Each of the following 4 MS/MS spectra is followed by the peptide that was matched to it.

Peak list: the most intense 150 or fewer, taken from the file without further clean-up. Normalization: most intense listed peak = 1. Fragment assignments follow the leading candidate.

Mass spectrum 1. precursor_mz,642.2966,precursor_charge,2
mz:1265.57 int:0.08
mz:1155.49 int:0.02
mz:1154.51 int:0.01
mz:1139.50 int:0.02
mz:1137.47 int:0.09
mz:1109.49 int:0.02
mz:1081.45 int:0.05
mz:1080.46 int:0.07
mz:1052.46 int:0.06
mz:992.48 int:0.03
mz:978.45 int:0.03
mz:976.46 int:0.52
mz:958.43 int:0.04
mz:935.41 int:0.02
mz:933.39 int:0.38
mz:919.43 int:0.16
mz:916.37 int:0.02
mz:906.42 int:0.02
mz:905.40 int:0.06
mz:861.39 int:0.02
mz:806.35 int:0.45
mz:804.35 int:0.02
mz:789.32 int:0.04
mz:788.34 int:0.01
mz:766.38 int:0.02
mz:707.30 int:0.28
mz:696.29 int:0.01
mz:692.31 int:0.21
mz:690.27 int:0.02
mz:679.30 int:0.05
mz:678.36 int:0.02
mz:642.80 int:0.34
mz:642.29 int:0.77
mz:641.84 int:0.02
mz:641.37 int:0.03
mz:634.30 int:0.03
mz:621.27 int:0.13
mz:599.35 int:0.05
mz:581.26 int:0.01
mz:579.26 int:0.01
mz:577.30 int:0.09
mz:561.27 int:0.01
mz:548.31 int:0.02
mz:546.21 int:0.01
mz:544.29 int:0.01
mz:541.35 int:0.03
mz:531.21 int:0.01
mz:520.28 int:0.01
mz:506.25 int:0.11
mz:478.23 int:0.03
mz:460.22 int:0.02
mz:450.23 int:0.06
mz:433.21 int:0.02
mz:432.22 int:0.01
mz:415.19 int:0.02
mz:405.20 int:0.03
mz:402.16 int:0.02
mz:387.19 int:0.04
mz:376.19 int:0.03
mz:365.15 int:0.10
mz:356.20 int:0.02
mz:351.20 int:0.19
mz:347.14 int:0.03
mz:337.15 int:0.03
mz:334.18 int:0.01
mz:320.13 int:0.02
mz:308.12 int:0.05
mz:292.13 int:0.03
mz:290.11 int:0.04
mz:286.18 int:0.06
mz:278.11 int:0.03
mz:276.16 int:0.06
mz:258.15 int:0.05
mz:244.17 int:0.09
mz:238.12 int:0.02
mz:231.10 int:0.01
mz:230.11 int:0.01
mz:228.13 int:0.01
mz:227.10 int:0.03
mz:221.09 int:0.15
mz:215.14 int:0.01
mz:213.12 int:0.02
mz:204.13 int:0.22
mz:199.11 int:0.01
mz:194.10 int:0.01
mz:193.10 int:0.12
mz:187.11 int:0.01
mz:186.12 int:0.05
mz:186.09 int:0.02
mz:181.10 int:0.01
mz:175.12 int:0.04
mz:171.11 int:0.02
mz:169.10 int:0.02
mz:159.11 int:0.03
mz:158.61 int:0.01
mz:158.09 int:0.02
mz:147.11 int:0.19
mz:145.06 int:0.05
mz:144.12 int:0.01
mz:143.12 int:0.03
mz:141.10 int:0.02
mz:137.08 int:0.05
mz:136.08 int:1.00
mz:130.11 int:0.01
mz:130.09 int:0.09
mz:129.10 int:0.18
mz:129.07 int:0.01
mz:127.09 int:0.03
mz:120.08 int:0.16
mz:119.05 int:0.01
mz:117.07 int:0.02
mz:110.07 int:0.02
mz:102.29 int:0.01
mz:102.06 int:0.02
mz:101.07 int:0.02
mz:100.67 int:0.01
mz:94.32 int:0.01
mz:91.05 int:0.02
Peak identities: 136.08 is Imm-Y, 642.29 is precursor++, 976.46 is y9, 806.35 is y7, 692.31 is y6, 147.11 is y1, 129.10 is y1-H2O, 919.43 is y8, 221.09 is internal GY, 621.27 is y5, 193.10 is internal GY-CO, 506.25 is y4, 365.15 is b4, 130.09 is y1-NH3, 1137.47 is b11, 450.23 is a5, 276.16 is y2, 137.08 is Imm-Y iso1, 308.12 is b3, 258.15 is y2-H2O, 145.06 is b2, 789.32 is y7-NH3, 290.11 is b3-H2O, 387.19 is y3-H2O, 347.14 is b4-H2O, 143.12 is internal GL-CO, 278.11 is internal GYG, 405.20 is y3, 337.15 is a4, 478.23 is b5, 171.11 is internal GL, 102.06 is Imm-E, 460.22 is y8++, 117.07 is a2, 186.09 is internal NA, 356.20 is internal GLNA, 402.16 is internal NADT, 158.09 is internal NA-CO, 130.11 is y1-H2O iso1, 788.34 is y7-H2O, 231.10 is internal TE, 334.18 is internal YGL, 194.10 is internal GY-CO iso1, 228.13 is internal LN, 144.12 is internal GL-CO iso1
Top hit: SGYGLNADTEEK (90%)
Monoisotopic mass: 1282.5677 Da
Looks chimeric with: REEYEPEFGK, charge 2, m/z 642.30; its peaks: 204.13 is y2, 351.20 is y3, 415.19 is b3, 577.30 is y5, 707.30 is b5, 933.39 is b7, 1080.46 is b8

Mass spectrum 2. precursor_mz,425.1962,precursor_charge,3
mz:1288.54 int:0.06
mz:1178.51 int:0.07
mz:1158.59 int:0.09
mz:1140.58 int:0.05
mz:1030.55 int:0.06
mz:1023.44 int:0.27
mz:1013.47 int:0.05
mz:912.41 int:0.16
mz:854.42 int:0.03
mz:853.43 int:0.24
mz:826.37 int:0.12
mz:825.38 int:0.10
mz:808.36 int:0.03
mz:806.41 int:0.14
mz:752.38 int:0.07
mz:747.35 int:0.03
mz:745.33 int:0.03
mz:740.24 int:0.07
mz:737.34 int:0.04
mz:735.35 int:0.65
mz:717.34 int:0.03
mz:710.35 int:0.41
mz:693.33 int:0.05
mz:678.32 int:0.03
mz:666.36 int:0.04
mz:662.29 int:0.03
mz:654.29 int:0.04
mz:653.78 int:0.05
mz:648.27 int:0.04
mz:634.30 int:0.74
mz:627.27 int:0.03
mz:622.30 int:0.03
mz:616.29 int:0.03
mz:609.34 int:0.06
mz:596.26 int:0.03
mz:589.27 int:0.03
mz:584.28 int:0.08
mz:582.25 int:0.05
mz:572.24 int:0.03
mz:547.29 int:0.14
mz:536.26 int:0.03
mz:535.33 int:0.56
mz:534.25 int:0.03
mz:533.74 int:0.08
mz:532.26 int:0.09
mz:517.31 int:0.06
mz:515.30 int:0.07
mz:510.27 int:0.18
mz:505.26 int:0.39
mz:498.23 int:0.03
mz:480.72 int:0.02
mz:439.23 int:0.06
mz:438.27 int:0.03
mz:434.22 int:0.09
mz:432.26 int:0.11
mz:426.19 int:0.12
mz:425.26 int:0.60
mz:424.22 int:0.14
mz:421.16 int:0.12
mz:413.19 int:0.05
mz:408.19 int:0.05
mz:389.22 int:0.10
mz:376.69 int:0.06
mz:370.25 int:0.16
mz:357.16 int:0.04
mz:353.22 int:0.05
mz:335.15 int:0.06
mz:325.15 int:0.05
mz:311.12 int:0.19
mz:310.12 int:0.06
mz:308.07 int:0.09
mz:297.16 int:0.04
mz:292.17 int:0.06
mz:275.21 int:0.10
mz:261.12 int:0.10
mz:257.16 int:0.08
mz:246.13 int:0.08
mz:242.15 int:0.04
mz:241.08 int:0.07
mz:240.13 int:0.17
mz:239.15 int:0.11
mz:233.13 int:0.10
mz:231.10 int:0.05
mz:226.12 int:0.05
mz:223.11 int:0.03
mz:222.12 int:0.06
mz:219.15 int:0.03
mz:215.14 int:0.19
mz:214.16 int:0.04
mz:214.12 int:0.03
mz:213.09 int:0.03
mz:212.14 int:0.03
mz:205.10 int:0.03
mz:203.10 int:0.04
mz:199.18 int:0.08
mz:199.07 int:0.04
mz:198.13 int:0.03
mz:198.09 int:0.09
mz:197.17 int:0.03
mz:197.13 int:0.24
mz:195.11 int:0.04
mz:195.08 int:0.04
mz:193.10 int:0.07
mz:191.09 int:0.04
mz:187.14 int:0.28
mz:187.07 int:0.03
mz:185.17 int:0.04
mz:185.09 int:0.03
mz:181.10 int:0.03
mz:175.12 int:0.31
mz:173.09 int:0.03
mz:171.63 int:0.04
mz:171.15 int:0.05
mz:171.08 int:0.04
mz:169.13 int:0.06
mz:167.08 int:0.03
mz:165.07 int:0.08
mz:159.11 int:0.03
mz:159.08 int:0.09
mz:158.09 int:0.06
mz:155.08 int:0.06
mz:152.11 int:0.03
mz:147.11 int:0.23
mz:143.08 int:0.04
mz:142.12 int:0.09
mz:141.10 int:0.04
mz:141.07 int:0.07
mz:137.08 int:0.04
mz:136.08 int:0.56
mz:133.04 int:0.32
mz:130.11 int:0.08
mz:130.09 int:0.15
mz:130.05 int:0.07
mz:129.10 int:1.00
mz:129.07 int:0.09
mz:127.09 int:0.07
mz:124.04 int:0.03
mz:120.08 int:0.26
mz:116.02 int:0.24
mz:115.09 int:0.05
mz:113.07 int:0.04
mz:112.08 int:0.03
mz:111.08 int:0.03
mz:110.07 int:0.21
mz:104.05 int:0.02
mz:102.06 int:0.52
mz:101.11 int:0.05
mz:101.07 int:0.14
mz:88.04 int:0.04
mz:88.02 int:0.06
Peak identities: 129.10 is y1-H2O, 735.35 is y6-NH3, 535.33 is y4, 136.08 is Imm-Y, 133.04 is Imm-C(cam), 853.43 is y7, 147.11 is y1, 130.09 is y1-NH3, 421.16 is b3, 275.21 is y2, 389.22 is internal PYK, 308.07 is b2, 130.11 is y1-H2O iso1, 752.38 is y6, 517.31 is y4-H2O, 376.69 is y6++, 101.11 is Imm-K, 357.16 is b3-CH4SO, 137.08 is Imm-Y iso1, 438.27 is y3, 104.05 is Imm-M
Top hit: M[Oxidation]C[Carbamidomethyl]ITGC[Carbamidomethyl]PYKK (99%)
Monoisotopic mass: 1272.5665 Da

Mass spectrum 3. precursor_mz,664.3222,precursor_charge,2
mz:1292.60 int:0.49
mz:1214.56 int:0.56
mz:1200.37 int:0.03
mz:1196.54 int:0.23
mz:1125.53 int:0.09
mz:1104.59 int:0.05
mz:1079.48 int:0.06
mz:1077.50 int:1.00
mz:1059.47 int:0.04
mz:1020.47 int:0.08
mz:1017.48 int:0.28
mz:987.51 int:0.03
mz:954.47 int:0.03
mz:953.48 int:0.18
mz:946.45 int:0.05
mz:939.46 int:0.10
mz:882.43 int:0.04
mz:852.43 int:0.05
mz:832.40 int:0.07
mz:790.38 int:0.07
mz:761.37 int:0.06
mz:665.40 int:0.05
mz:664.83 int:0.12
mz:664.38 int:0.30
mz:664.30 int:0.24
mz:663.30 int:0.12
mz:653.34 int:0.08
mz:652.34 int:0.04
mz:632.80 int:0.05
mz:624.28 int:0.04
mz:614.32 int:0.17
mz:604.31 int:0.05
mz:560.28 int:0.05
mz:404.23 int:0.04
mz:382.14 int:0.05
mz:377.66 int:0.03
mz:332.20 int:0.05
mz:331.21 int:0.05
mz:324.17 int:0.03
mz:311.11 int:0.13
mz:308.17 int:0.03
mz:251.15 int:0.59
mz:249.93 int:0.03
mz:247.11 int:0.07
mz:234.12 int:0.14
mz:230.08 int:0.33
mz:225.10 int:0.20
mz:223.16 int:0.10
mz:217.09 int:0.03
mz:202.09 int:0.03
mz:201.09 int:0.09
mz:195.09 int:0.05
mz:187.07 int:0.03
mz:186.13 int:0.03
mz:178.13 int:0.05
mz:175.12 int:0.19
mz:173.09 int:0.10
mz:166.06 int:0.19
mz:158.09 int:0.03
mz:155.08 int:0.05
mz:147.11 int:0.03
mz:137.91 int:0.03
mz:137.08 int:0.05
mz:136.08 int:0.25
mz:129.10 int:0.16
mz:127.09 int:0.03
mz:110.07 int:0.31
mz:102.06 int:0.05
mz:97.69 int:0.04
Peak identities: 1077.50 is y9, 251.15 is b2, 1214.56 is y10, 110.07 is Imm-H, 1196.54 is y10-H2O, 175.12 is y1, 223.16 is a2, 173.09 is internal AE-CO, 201.09 is internal AE, 1020.47 is y8, 790.38 is y6, 604.31 is y5, 102.06 is Imm-E, 195.09 is internal HG, 404.23 is y3, 158.09 is y1-NH3, 308.17 is b3, 202.09 is internal AE iso1
Top hit: LHGTEWAETQR (99%)
Monoisotopic mass: 1326.6317 Da

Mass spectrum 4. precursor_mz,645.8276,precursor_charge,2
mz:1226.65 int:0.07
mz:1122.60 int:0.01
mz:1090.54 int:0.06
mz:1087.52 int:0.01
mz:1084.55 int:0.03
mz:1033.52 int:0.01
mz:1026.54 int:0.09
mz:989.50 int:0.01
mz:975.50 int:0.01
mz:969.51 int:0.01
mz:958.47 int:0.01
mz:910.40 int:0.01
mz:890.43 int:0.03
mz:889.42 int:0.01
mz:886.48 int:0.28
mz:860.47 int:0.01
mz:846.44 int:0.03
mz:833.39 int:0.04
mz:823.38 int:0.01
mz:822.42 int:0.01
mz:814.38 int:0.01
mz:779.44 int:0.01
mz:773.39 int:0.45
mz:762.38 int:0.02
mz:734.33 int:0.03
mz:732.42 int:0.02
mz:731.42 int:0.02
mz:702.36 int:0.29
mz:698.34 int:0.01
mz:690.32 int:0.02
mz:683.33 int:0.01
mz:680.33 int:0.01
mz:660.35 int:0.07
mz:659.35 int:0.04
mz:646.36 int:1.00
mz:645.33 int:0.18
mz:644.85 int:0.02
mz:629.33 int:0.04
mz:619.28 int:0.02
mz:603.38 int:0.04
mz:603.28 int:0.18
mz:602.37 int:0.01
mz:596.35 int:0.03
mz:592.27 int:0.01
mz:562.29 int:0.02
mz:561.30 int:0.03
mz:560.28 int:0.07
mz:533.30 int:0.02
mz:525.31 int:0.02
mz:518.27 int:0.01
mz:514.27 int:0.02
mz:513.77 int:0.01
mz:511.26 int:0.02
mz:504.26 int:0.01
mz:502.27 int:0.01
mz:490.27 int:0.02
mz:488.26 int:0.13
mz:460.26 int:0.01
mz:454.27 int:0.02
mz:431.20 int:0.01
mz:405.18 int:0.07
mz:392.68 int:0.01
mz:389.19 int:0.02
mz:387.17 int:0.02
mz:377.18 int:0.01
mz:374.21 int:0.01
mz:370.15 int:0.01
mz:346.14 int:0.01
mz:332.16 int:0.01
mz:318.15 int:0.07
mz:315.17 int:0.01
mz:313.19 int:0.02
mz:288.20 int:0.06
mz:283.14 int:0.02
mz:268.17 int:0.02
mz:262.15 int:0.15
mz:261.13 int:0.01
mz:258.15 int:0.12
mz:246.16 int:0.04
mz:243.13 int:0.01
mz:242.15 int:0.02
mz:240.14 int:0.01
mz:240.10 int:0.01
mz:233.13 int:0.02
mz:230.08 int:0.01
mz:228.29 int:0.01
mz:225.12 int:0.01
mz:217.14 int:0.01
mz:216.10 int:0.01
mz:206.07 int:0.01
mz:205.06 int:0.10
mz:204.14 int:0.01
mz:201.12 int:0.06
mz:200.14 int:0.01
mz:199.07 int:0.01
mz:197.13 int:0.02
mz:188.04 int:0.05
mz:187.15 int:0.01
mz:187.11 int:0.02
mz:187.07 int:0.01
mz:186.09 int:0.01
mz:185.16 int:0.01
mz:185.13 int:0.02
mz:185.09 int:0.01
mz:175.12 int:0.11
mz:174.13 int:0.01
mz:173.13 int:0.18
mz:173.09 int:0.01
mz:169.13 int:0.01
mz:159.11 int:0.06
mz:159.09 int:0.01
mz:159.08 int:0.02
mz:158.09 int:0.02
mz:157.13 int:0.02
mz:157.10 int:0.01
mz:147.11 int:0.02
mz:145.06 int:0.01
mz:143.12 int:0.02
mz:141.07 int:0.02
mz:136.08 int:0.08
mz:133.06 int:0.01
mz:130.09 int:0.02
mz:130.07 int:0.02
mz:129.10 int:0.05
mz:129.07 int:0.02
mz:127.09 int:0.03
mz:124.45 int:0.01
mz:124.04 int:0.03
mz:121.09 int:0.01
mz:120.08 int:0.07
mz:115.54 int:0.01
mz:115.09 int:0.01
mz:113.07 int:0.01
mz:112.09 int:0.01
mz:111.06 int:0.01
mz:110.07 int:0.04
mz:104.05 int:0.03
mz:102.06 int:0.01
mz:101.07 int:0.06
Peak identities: 773.39 is y7, 702.36 is y6, 886.48 is y8, 173.13 is a2, 603.28 is y5, 488.26 is y4, 258.15 is b3, 175.12 is y1, 205.06 is internal GM[Oxidation], 1026.54 is y10-CH4SO, 318.15 is internal LGM[Oxidation], 405.18 is b4, 101.07 is Imm-Q, 1090.54 is y10, 201.12 is b2, 246.16 is y2, 104.05 is Imm-M, 525.31 is b6-CH4SO, 389.19 is internal GM[Oxidation]LA, 158.09 is y1-NH3, 454.27 is b5-CH4SO, 490.27 is a5, 233.13 is internal M[Oxidation]L-CO, 185.13 is internal LA, 387.17 is b4-H2O, 157.13 is internal LA-CO, 1033.52 is y9, 518.27 is b5, 261.13 is internal M[Oxidation]L, 374.21 is y3, 240.14 is b3-H2O, 969.51 is y9-CH4SO, 112.09 is Imm-R-NH3, 174.13 is a2 iso1, 206.07 is internal GM[Oxidation] iso1, 230.08 is internal DN
Top hit: SLGM[Oxidation]LAVDNQAR (99%)
Monoisotopic mass: 1289.6398 Da

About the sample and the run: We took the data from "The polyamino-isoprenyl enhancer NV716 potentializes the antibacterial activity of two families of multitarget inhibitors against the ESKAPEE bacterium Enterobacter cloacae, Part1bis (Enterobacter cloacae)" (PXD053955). This one is from Enterobacter cloacae. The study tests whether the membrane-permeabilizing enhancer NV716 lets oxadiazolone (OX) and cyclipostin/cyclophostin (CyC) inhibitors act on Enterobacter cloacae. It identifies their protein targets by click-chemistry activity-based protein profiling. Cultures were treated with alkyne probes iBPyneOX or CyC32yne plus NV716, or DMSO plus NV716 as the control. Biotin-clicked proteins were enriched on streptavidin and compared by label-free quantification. Cleavage enzyme: trypsin. The instrument used was Q Exactive Plus. Peaks come from MaxQuant's processed lists, in which most multiply charged fragments are given as 1+.